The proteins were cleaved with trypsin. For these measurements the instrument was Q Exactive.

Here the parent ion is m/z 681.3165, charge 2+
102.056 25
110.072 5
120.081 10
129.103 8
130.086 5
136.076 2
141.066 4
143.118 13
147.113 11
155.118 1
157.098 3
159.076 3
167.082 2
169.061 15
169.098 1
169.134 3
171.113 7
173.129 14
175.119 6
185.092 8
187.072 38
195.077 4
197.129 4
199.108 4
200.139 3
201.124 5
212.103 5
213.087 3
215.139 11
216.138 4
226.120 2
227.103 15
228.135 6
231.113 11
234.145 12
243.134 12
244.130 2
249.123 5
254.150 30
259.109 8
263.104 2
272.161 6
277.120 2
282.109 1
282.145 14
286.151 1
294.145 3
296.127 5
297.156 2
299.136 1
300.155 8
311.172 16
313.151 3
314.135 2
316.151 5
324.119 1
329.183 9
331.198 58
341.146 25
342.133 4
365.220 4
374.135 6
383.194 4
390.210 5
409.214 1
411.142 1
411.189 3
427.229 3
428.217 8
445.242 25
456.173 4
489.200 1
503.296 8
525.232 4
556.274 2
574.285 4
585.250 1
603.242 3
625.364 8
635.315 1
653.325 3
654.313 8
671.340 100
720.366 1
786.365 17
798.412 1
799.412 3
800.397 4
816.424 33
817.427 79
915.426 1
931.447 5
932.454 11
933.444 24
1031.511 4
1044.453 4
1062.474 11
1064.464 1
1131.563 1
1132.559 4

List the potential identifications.
* EGIEFDPENPSK (confidence 99%)

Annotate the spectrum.
y1 147.113, y2 234.145, y3 331.198, y4 445.242, y5 574.285, y6 671.340, y7 786.365, y9 1062.474, b2 187.072, b3 300.155, y1-18 129.103, y1-17 130.086, y2-18 216.138, y4-18 427.229, y4-17 428.217, y5-18 556.274, y6-18 653.325, y6-17 654.313, y8-18 915.426, b2-18 169.061, b3-18 282.145, b4-18 411.189, a1 102.056, a2 159.076, a3 272.161, GI-28 internal 143.118, PS-28 internal 157.098, PS-18 internal 167.082, GI internal 171.113, PS internal 185.092, PE-28 internal 199.108, NP internal 212.103, DP internal 213.087, IE-28 internal 215.139, PE internal 227.103, IE internal 243.134, EF-28 internal 249.123, EF-18 internal 259.109, FD internal 263.104, EF internal 277.120, NPS internal 299.136, DPE-18 internal 324.119, PEN internal 341.146, DPE internal 342.133, DPEN internal 456.173, EFDP internal 489.200, PENPS internal 525.232, immonium F 120.081
Probable second peptide in the scan: GGITVDPSELSQR, charge 2, m/z 679.85; its peaks: y1 175.119, b3 228.135, b4 329.183, y3 390.210, y4 503.296, y7 816.424, y8 931.447, y10 1131.563